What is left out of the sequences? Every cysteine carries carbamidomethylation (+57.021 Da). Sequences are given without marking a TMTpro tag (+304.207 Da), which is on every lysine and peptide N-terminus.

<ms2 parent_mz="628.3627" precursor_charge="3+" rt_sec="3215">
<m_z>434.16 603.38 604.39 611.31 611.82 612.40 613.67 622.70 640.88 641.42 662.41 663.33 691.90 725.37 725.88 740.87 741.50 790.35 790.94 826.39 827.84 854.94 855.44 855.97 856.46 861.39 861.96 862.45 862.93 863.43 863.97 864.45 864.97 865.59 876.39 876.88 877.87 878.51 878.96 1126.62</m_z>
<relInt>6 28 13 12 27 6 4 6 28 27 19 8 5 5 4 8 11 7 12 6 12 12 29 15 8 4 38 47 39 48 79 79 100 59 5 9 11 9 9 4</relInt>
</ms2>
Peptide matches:
  EIDKADTVVER, 0.90
Chemical formula: C69[13C]14H141N17[15N]4O27
Monoisotopic mass: 1882.0657 Da
Backbone bonds with an ion: 6 of 10
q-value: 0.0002
Protein match: Putative citrate synthase 2 (KY5_3574, A0A291QAD6)
Location: 134-144
Neutral mass: 1882.066 Da
Residues the ladder does not order: I2-D3, K4-D6, T7-V8
Ions assigned: 603.38 (y5); 611.82 (y8^2+); 725.37 (y10^2+); 434.16 (b1); 662.41 (b3); 640.88 (b6^2+); 740.87 (b8^2+); 790.94 (b9^2+); 855.44 (b10^2+); 622.70 (parent-H2O^3+); 604.39 (y5 isotope); 663.33 (b3 isotope)

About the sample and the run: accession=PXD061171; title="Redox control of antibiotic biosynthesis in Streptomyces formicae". Sample species: Streptomyces formicae. Experimental condition: material: whole-cell biomass; medium: SFM agar; time: 5 days growth. Protease for the digest: trypsin. Tandem mass spectra were obtained on Orbitrap Eclipse by means of CID fragmentation. The fragment scans are low resolution (about ±0.5 m/z).